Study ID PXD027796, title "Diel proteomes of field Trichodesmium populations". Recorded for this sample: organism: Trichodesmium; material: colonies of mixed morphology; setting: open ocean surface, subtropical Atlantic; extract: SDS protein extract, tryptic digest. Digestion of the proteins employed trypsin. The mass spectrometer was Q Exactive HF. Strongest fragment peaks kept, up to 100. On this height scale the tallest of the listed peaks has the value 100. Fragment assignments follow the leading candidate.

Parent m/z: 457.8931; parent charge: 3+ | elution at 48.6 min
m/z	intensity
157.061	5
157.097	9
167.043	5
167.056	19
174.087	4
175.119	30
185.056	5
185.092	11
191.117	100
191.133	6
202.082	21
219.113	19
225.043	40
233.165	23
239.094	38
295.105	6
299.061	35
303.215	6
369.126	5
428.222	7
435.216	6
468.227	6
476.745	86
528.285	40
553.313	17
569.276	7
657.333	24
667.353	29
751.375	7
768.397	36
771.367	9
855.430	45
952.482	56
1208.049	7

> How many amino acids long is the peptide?
It has 12 residues.

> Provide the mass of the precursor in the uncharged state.
A neutral mass of 1370.657 Da follows from (m/z − 1.00728) × 3.

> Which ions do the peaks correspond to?
y1 175.119, y2 303.215, y4 553.313, y5 667.353, y6 768.397, y7 855.430, y7^2 428.222, y8 952.482, y8^2 476.745, b2 219.113, y6-17 751.375, y8-17^2 468.227, a2 191.117, int(PS-28) 157.097, int(SN-28) 174.087, int(PS) 185.092, int(SN) 202.082

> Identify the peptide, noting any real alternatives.
AFSNPSTNSYKR (secure)

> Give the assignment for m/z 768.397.
That peak, m/z 768.397, is y6: the last 6 residues (TNSYKR), charge 1+.